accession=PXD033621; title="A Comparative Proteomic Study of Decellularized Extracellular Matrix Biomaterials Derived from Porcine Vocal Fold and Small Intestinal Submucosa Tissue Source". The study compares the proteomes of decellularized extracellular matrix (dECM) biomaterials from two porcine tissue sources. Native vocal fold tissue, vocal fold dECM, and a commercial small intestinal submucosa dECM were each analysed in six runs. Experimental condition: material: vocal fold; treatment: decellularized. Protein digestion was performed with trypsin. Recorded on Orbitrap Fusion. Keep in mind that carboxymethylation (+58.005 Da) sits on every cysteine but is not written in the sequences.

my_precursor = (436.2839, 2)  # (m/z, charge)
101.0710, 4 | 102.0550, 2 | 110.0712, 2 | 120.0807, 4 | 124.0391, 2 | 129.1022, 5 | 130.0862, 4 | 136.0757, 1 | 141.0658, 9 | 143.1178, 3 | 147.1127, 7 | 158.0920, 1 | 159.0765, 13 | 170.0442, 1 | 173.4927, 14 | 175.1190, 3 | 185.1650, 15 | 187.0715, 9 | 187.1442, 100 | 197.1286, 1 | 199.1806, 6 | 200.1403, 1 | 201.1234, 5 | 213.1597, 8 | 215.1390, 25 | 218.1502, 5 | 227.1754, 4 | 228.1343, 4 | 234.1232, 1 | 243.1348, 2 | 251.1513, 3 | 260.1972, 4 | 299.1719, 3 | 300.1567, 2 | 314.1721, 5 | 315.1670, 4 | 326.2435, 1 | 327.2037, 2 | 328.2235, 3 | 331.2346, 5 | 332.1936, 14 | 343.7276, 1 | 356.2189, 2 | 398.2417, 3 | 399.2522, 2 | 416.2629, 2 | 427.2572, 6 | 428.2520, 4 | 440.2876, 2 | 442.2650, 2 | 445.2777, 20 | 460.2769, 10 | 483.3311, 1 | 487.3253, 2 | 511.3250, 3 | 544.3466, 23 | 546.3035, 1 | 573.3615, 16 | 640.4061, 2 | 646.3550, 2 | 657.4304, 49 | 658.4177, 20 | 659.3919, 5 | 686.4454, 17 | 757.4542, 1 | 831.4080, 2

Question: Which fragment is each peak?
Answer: [(147.1127, "y1"), (218.1502, "y2"), (332.1936, "y3"), (445.2777, "y4"), (544.3466, "y5"), (657.4304, "y6"), (215.1390, "b2"), (328.2235, "b3"), (129.1022, "y1-H2O"), (130.0862, "y1-NH3"), (200.1403, "y2-H2O"), (201.1234, "y2-NH3"), (315.1670, "y3-NH3"), (428.2520, "y4-NH3"), (640.4061, "y6-NH3"), (197.1286, "b2-H2O"), (187.1442, "a2"), (185.1650, "internal-LV-CO"), (199.1806, "internal-LL-CO"), (213.1597, "internal-LV"), (227.1754, "internal-LL"), (228.1343, "internal-LN"), (299.1719, "internal-LNA"), (326.2435, "internal-LLV"), (327.2037, "internal-VLN"), (398.2417, "internal-VLNA"), (440.2876, "internal-LVLN")]

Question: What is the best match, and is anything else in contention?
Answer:
#1 TLLVLNAK (confident)

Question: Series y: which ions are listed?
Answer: y1, y2, y3, y4, y5 and y6.

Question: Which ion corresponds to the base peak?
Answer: m/z 187.1442: a2, the first 2 residues (TL), charge 1+, minus CO.